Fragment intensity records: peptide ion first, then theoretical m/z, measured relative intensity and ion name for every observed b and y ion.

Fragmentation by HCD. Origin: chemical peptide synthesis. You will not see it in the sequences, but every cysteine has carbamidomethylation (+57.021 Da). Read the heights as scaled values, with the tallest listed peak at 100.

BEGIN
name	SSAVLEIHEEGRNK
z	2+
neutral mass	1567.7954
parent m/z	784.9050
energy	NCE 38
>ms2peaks
869.422 [100%] <y7>
246.108 [85%] <b3>
982.506 [65%] <y8>
1111.549 [61%] <y9>
1224.633 [59%] <y10>
345.177 [44%] <b4>
732.363 [44%] <y6>
474.278 [30%] <y4>
603.321 [28%] <y5>
435.215 [18%] <y7++>
458.261 [14%] <b5>
175.071 [12%] <b2>
612.820 [11%] <y10++>
587.304 [9%] <b6>
491.757 [8%] <y8++>
261.156 [6%] <y2>
1323.702 [6%] <y11>
662.354 [5%] <y11++>
556.278 [4%] <y9++>
147.113 [2%] <y1>
END

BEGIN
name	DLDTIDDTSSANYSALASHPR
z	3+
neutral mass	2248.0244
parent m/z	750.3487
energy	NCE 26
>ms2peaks
846.385 [100%] <y16++>
1010.964 [47%] <y19++>
902.927 [42%] <y17++>
953.451 [28%] <y18++>
445.193 [26%] <b4>
229.118 [24%] <b2>
788.871 [23%] <y15++>
731.358 [17%] <y14++>
838.453 [16%] <y8>
272.172 [15%] <y2>
344.145 [14%] <b3>
567.300 [12%] <y5>
680.834 [11%] <y13++>
496.263 [10%] <y4>
1115.559 [10%] <y10>
751.421 [9%] <y7>
680.384 [8%] <y6>
1001.516 [8%] <y9>
409.231 [7%] <y3>
558.277 [6%] <b5>
637.318 [6%] <y12++>
1186.596 [6%] <y11>
1273.628 [5%] <y12>
1360.660 [3%] <y13>
593.802 [1%] <y11++>
1461.708 [1%] <y14>
END

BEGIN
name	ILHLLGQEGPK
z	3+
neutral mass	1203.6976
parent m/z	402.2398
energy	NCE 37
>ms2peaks
364.234 [100%] <b3>
301.187 [67%] <y3>
244.166 [39%] <y2>
615.310 [34%] <y6>
841.478 [27%] <y8>
728.394 [25%] <y7>
430.230 [18%] <y4>
147.113 [14%] <y1>
477.318 [13%] <b4>
489.772 [6%] <y9++>
227.175 [4%] <b2>
558.288 [4%] <y5>
590.402 [2%] <b5>
647.424 [2%] <b6>
978.537 [1%] <y9>
END

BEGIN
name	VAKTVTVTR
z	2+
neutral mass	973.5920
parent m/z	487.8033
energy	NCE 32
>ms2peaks
676.399 [100%] <y6>
575.351 [40%] <y5>
402.751 [29%] <y7++>
804.494 [25%] <y7>
476.283 [24%] <y4>
438.269 [14%] <y8++>
400.255 [9%] <b4>
875.531 [9%] <y8>
175.119 [7%] <y1>
171.113 [6%] <b2>
375.235 [4%] <y3>
276.167 [3%] <y2>
299.208 [3%] <b3>
499.324 [1%] <b5>
END

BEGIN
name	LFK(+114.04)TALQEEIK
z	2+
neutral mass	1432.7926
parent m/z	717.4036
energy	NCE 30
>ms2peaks
931.509 [100%] <y8>
587.327 [56%] <y9++>
503.298 [49%] <b3>
830.462 [43%] <y7>
660.862 [39%] <y10++>
1173.647 [35%] <y9>
759.425 [23%] <y6>
646.341 [17%] <y5>
147.113 [13%] <y1>
260.197 [13%] <y2>
518.282 [12%] <y4>
261.160 [11%] <b2>
604.345 [8%] <b4>
389.239 [7%] <y3>
675.382 [6%] <b5>
788.466 [5%] <b6>
916.525 [3%] <b7>
1320.716 [3%] <y10>
458.766 [2%] <b7++>
1045.568 [2%] <b8>
1287.694 [2%] <b10>
523.287 [1%] <b8++>
END